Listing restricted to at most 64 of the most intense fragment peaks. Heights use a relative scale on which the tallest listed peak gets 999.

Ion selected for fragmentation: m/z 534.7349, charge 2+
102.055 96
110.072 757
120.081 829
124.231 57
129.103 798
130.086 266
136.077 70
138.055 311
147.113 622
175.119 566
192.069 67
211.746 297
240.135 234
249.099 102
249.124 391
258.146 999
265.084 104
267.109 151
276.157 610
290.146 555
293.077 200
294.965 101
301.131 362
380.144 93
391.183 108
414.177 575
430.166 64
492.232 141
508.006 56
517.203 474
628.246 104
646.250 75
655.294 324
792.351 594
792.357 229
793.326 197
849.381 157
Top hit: FEHYTDEK, secure, 99%
Modified residues: none
Chemical formula: C48H65N11O17
Monoisotopic mass: 1067.4560 Da
From protein: Oxygen-independent coproporphyrinogen-III oxidase-like protein HemZ (hemZ, Q796V8)
Residues: 479-486
Neutral mass: 1067.455 Da
Order not fixed by the main ion series: F1-E2
Assigned peaks:
imm(E): 102.06
imm(H): 110.07
imm(F): 120.08
y1-H2O: 129.10
y1-NH3: 130.09
imm(Y): 136.08
y1: 147.11
internal-EH-H2O: 249.10
a2: 249.12
y2-H2O: 258.15
internal-EH: 267.11
y2: 276.16
internal-HY: 301.13
internal-YTD: 380.14
y3: 391.18
b3: 414.18
y4: 492.23
internal-HYTD: 517.20
y5: 655.29
y6: 792.35
b6: 793.33

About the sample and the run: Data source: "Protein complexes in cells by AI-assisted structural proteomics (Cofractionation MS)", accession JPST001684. The origin of the sample is Bacillus subtilis subsp. subtilis str. 168. Sample details: strain: 168. Digestion: trypsin. Instrument for these spectra: Q Exactive.